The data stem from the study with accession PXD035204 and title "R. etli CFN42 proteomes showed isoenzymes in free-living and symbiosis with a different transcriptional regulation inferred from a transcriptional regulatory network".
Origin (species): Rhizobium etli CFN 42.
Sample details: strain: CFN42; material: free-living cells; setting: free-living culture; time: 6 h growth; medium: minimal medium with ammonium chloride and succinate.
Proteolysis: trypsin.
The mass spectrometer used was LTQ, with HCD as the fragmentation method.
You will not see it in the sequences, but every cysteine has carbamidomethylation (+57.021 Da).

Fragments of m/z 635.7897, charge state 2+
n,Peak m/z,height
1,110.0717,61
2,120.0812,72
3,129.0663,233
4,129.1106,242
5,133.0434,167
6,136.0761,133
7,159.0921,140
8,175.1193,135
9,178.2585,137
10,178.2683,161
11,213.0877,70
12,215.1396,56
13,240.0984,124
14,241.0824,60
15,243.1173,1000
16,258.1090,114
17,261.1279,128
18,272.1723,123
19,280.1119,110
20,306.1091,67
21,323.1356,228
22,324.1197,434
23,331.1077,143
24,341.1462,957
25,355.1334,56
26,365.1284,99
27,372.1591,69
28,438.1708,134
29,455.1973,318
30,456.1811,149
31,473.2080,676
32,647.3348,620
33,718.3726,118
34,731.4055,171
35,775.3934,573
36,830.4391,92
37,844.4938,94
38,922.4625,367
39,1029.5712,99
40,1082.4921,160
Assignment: STCFGAPFMPR (0.99)
Mods: only the fixed ones | Precursor error: +1.1 ppm | Bonds covered: 7 of 10 | Measured neutral mass: 1269.565 Da | Residues whose order the peaks leave open: S1-T2, P7-M9
Interpreted peaks: 647.3348 (y5); 775.3934 (y7); 922.4625 (y8); 133.0434 (C(cam) immonium); 1082.4921 (y9); 331.1077 (b3-H2O); 175.1193 (y1); 272.1723 (y2); 718.3726 (y6); 365.1284 (internal-CFG); 120.0812 (F immonium)